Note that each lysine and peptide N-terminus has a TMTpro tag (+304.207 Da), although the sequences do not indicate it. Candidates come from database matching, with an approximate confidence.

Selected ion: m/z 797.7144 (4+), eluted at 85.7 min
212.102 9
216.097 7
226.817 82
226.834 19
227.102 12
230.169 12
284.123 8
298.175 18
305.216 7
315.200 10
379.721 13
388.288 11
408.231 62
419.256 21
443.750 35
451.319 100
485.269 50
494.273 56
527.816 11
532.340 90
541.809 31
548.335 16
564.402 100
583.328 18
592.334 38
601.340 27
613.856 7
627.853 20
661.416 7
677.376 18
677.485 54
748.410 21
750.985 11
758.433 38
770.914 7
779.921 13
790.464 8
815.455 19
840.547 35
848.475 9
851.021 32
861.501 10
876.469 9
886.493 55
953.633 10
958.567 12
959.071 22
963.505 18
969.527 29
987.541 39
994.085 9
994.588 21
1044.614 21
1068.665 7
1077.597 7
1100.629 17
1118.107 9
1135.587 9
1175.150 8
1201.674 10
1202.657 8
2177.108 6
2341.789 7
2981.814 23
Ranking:
1. NLPEGATLTASQAEKDLYLLK | secure, 99%
Modifications: only the fixed ones | Elemental formula: C125[13C]21H242N28[15N]6O43 | Error: -1.2 ppm | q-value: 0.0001 | Source protein: Lipoprotein (Bd0415, Q6MQP5) | Protein's organism: Bdellovibrio bacteriovorus
Labelled peaks: 564.40 is y2+ | 451.32 is y1+ | 532.34 is b2+ | 886.49 is b6+ | 677.49 is y3+ | 987.54 is b7+ | 758.43 is b4+ | 840.55 is y4+ | 851.02 is y9++ | 969.53 is b7-H2O+ | 959.07 is y11++ M+1 | 1044.61 is y13++ | 994.59 is y12++ M+1 | 419.26 is b1+ | 748.41 is AEKD internal | 815.46 is b5+ | 677.38 is EKD internal | 1100.63 is b8+ | 548.34 is KD internal | 958.57 is y11++ | 227.10 is PE internal | 750.99 is y7++ | 1201.67 is b9+ | 953.63 is y5+ | 994.09 is y12++ | 1118.11 is b16++ | 284.12 is PEG internal | 790.46 is EKDL internal | 216.10 is SQ internal | 1068.67 is y6+ | 661.42 is KDL internal | 305.22 is cleaved tag

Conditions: Species sampled: Bdellovibrio bacteriovorus HD100. The sample: strain: HD100 and K-12 MG1655; material: cell pellet; genotype: wild type; medium: Ca/HEPES buffer. Proteins were digested with trypsin. The instrument in this experiment was Orbitrap Fusion Lumos.